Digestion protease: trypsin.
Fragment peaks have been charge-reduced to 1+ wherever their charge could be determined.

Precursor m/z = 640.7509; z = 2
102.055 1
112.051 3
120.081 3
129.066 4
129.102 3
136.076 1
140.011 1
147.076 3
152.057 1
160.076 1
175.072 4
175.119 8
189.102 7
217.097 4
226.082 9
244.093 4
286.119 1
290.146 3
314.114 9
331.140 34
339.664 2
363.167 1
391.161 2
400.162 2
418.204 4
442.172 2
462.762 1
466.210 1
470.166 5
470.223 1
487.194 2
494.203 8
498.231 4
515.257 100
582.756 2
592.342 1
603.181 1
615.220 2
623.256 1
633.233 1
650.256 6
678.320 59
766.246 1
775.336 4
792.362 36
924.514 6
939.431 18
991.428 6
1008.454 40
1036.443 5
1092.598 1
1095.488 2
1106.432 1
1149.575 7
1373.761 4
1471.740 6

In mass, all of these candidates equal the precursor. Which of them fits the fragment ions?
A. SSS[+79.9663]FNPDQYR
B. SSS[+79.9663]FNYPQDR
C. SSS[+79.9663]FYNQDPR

The answer is SSS[+79.9663]FNYPQDR, option B. Ion types: b and y; matched: 9 for A, 13 for B and 8 for C.

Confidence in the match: 99%
Fragment ions:
| m/z | ion |
|---|---|
| 175.119 | y1 +R |
| 290.146 | y2 +D |
| 418.204 | y3 +Q |
| 515.257 | y4 +P |
| 678.320 | y5 +Y |
| 339.664 | y5++ |
| 792.362 | y6 +N |
| 939.431 | y7 +F |
| 470.223 | y7++ |
| 1106.432 | y8 +S[+79.9663] |
| 175.072 | b2 +SS |
| 603.181 | b5 +S[+79.9663]FN |
| 766.246 | b6 +Y |
| 498.231 | y4-NH3 |
| 775.336 | y6-NH3 |
| 1008.454 | y8-H3PO4 |
| 1095.488 | y9-H3PO4 |
| 244.093 | b3-H3PO4 |
| 391.161 | b4-H3PO4 |
| 147.076 | a2 |
| 120.081 | F immonium |
| 136.076 | Y immonium |